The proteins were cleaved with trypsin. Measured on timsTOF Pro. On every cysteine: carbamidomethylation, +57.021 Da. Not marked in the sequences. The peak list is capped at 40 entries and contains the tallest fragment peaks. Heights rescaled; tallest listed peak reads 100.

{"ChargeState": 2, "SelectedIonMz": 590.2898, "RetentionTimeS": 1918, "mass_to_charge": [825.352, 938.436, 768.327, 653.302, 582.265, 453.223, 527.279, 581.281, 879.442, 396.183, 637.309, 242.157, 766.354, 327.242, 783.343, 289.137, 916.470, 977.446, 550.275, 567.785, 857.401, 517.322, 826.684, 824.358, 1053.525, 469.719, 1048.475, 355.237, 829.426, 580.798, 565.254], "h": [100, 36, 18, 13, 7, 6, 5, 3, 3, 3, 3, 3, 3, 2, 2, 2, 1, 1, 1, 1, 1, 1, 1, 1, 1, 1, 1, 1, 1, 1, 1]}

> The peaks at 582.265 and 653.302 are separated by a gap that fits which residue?
A residue mass of 71.037, that of alanine (A), matches the observed gap of 71.037.

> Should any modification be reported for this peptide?
No, none to report.

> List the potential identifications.
AGLLGDAEFMR (99%)

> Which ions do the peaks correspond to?
453.22,y3
582.27,y4
653.30,y5
768.33,y6
825.35,y7
938.44,y8
469.72,y8(2+)
527.28,b6
581.28,parent-H2O(2+)

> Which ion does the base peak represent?
That's y7 at m/z 825.352, in other words the last 7 residues (GDAEFMR), charge 1+.

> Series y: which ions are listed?
y3, y4, y5, y6, y7 and y8.